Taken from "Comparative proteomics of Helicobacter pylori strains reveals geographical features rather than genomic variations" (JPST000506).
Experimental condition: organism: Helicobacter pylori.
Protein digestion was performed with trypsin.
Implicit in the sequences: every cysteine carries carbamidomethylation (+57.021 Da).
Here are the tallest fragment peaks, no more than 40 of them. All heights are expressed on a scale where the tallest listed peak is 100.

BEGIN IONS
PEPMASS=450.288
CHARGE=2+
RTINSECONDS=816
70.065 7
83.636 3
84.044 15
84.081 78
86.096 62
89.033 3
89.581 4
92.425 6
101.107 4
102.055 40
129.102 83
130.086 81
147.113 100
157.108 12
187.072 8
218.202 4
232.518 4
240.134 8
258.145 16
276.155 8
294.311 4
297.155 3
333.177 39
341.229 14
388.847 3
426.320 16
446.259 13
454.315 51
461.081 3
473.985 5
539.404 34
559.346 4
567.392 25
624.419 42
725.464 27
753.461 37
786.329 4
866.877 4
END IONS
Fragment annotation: 147.113: y1 | 129.102: y1-H2O | 130.086: y1-NH3 | 84.081: imm K-NH3 | 86.096: imm L/I | 454.315: b4 | 624.419: b6 | 102.055: imm E | 333.177: y3 | 753.461: b7 | 539.404: a5 | 725.464: a7 | 567.392: b5 | 258.145: y2-H2O | 426.320: a4 | 84.044: imm E-H2O | 341.229: b3 | 446.259: y4 | 187.072: internal-GE | 276.155: y2 | 559.346: y5 | 101.107: imm K
ID: RAIIIGEK
Confidence: high, 99%
Modifications: none
Elemental formula: C40H74N12O11
Matched intensity: 91%
Measured neutral mass: 898.561 Da